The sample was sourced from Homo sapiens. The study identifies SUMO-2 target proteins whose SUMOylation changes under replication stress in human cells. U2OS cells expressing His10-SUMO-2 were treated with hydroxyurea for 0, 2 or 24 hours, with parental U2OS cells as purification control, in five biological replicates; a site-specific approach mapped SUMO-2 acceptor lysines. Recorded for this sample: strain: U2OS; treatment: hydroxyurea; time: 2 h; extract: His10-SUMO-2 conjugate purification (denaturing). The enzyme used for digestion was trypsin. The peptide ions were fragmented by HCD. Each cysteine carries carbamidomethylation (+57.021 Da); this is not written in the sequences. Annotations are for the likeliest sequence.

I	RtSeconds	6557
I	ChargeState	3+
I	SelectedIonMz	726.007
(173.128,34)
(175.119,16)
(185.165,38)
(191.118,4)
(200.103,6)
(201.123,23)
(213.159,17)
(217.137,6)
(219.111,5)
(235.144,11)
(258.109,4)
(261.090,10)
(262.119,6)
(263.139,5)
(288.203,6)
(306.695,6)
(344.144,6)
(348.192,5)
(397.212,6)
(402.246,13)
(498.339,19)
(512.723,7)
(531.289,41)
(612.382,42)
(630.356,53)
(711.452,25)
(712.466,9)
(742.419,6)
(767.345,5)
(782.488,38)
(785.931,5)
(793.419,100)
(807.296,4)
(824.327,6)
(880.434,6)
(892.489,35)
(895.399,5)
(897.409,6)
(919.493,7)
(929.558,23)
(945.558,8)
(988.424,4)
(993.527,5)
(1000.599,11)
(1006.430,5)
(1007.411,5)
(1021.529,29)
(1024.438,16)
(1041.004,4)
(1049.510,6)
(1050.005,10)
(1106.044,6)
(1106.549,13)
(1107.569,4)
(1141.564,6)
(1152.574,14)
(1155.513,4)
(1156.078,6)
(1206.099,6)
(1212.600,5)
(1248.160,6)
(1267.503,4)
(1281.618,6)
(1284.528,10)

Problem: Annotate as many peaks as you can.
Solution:
m/z 173.128: a2
m/z 175.119: y1
m/z 201.123: b2
m/z 235.144: internal VY-CO
m/z 258.109: internal QE
m/z 261.090: internal EM
m/z 262.119: internal FN
m/z 263.139: internal VY
m/z 288.203: y2
m/z 348.192: b3
m/z 397.212: y6^2
m/z 402.246: y3
m/z 531.289: y4
m/z 630.356: y5
m/z 767.345: b7
m/z 793.419: y6
m/z 892.489: y7
m/z 895.399: b8
m/z 1006.430: b9-H2O
m/z 1007.411: b9-NH3
m/z 1021.529: y8
m/z 1024.438: b9
m/z 1152.574: y9
m/z 1267.503: b11-NH3
m/z 1281.618: y10
m/z 1284.528: b11

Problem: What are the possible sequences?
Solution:
- SIFNSAM(ox)QEMEVYVENIR - 99%

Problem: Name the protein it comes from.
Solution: MYND-type zinc finger-containing chromatin reader ZMYND8 (ZMYND8, Q9ULU4), residues 337 to 354.

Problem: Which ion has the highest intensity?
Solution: m/z 793.419 corresponds to y6, i.e. the last 6 residues (YVENIR), charge 1+.

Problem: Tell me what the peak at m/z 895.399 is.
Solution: The signal at m/z 895.399 corresponds to b8, namely the first 8 residues (SIFNSAMQ), charge 1+.